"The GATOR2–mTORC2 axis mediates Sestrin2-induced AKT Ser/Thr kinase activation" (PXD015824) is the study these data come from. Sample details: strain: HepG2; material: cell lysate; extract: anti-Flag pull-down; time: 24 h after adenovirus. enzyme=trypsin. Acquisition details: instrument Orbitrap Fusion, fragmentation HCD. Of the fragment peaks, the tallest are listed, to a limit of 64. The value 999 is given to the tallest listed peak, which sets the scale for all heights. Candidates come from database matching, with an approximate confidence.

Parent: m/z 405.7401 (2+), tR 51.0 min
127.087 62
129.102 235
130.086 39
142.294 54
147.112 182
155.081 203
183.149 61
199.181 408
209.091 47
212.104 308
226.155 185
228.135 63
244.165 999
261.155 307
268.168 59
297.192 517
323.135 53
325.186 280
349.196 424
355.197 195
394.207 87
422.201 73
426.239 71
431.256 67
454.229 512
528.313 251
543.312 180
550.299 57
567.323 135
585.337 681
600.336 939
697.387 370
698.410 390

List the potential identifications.
LPGGLEPK (high)

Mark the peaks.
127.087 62 internal PG-CO
129.102 235 y1-H2O
130.086 39 y1-NH3
142.294 54 none
147.112 182 y1
155.081 203 internal PG
183.149 61 a2
199.181 408 none
209.091 47 none
212.104 308 internal PGG
226.155 185 y2-H2O
228.135 63 internal GGL
244.165 999 y2
261.155 307 none
268.168 59 b3
297.192 517 a4
323.135 53 none
325.186 280 b4
349.196 424 y7++
355.197 195 y3-H2O
394.207 87 none
422.201 73 none
426.239 71 none
431.256 67 none
454.229 512 internal PGGLE
528.313 251 none
543.312 180 y5
550.299 57 none
567.323 135 b6
585.337 681 none
600.336 939 y6
697.387 370 y7
698.410 390 none

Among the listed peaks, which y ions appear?
y1, y2, y5, y6 and y7.